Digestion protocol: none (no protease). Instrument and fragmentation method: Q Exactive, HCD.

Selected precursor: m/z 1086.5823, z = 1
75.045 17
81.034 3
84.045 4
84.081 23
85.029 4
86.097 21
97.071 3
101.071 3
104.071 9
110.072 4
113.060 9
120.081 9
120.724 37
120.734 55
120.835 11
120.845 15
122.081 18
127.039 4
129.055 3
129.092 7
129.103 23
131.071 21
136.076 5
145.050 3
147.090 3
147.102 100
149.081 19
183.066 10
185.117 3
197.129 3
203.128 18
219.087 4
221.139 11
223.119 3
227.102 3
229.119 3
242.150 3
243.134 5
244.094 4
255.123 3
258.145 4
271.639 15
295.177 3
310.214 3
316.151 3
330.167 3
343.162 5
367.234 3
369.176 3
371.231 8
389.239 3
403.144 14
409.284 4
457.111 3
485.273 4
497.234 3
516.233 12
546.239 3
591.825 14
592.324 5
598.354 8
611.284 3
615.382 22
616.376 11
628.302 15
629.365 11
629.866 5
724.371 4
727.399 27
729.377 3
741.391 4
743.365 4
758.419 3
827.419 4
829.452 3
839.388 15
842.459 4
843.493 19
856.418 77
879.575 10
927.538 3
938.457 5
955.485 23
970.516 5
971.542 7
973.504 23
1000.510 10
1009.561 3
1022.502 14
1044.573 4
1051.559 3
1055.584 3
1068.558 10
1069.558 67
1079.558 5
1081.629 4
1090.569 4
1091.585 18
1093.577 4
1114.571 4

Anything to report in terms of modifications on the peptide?
Modifications to report: none.

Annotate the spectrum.
84.045 imm E-H2O, 86.097 imm L/I, 244.094 b2, 343.162 b3, 598.354 y5-NH3, 611.284 b5-NH3, 615.382 y5, 628.302 b5, 724.371 b6-NH3, 727.399 y6-NH3, 741.391 b6, 839.388 b7-NH3, 843.493 y7, 856.418 b7, 938.457 b8-NH3, 955.485 b8, 1069.558 precursor-NH3

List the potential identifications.
1) NEVERLDVL [almost certain, 99%]

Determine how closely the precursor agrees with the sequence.
From the calculated m/z, 1086.5790, an error of +3.1 ppm follows.

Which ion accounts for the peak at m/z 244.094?
You are looking at b2 at m/z 244.094, which corresponds to the first 2 residues (NE), charge 1+.

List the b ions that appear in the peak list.
b2, b3, b5, b6, b7 and b8.

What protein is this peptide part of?
Dehydrogenase/reductase SDR family member 6 (BDH2, Q9BUT1), residues 70 to 78.